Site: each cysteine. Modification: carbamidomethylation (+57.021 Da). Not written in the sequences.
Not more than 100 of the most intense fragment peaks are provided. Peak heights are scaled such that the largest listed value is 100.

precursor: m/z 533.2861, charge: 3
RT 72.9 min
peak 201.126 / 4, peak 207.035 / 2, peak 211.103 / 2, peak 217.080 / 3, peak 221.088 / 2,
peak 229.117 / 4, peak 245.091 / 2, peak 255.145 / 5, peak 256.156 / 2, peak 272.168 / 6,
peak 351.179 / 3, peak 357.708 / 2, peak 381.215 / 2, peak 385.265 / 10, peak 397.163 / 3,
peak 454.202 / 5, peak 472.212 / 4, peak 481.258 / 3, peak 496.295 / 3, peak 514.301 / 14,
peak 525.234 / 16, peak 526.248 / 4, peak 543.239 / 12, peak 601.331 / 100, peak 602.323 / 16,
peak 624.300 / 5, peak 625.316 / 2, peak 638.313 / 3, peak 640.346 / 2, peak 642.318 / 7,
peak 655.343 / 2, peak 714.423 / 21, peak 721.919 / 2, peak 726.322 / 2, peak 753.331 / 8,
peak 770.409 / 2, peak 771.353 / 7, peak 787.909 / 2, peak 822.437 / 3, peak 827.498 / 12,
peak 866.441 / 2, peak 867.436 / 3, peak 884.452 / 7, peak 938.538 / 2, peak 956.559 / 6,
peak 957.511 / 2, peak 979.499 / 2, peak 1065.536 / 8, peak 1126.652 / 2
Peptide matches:
1. EVENAVELISEIPR (confident, 99%)
Modifications: none
Molecular formula: C69H116N18O25
Monoisotopic mass: 1596.8359 Da
Mass error: +0.4 ppm
Intensity explained: 74%
Cleavages seen: 9 of 13
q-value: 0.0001
Species: Oncorhynchus mykiss
Measured neutral mass: 1596.836 Da
Order not shown by the fragments: E1-V2, E3-N4, E11-I12, P13-R14
Ions assigned: 601.331 [y5]; 714.423 [y6]; 525.234 [b5-H2O]; 514.301 [y4]; 543.239 [b5]; 827.498 [y7]; 753.331 [b7-H2O]; 771.353 [b7]; 642.318 [b6]; 884.452 [b8]; 956.559 [y8]; 272.168 [y2]; 624.300 [b6-H2O]; 255.145 [y2-NH3]; 454.202 [b4-H2O]; 201.126 [a2]; 229.117 [b2]; 472.212 [b4]; 496.295 [y4-H2O]; 357.708 [y6^2+]; 866.441 [b8-H2O]; 938.538 [y8-H2O]; 979.499 [b9-H2O]; 1126.652 [y10]

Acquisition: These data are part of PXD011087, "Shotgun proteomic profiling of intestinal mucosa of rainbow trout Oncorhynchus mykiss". The sample was sourced from Oncorhynchus mykiss. Conditions of this sample: material: posterior intestinal mucosa; treatment: mock exposure (sterile tryptic soya broth); time: 3 days post exposure; extract: FASP tryptic digest. Enzyme: trypsin. MS used: TripleTOF 5600.